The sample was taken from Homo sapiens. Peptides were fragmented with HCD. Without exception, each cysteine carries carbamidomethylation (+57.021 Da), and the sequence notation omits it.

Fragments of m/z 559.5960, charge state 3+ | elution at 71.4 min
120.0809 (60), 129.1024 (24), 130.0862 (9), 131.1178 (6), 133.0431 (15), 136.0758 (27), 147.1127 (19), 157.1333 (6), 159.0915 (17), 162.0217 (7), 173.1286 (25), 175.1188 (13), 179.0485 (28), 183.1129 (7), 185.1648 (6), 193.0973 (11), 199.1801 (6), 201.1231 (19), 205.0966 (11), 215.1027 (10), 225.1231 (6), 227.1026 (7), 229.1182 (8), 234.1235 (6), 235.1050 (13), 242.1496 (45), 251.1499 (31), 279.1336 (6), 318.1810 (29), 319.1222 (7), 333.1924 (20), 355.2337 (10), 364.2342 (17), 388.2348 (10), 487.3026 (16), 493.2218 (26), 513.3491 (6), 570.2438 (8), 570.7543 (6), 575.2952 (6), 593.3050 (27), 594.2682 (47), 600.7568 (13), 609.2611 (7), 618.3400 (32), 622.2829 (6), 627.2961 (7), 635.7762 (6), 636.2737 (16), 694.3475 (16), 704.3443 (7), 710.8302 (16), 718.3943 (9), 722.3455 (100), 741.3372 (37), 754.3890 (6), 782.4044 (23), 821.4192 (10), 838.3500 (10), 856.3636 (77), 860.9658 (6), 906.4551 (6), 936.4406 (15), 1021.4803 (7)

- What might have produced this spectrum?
  LHLGGDEVDFTCWK
Confidence: almost certain, 99%

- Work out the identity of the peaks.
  {"120.0809": "F immonium", "129.1024": "y1-H2O", "130.0862": "y1-NH3", "133.0431": "C(cam) immonium", "147.1127": "y1", "159.0915": "W immonium", "201.1231": "int. EV-CO", "215.1027": "int. VD", "229.1182": "int. EV", "251.1499": "b2", "333.1924": "y2", "364.2342": "b3", "493.2218": "y3", "575.2952": "b6-H2O", "593.3050": "b6", "594.2682": "y4", "694.3475": "a7", "722.3455": "b7", "741.3372": "y5", "821.4192": "b8", "838.3500": "y6-H2O", "856.3636": "y6", "936.4406": "b9"}

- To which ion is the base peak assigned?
  m/z 722.3455 = b7; the first 7 residues (LHLGGDE), charge 1+.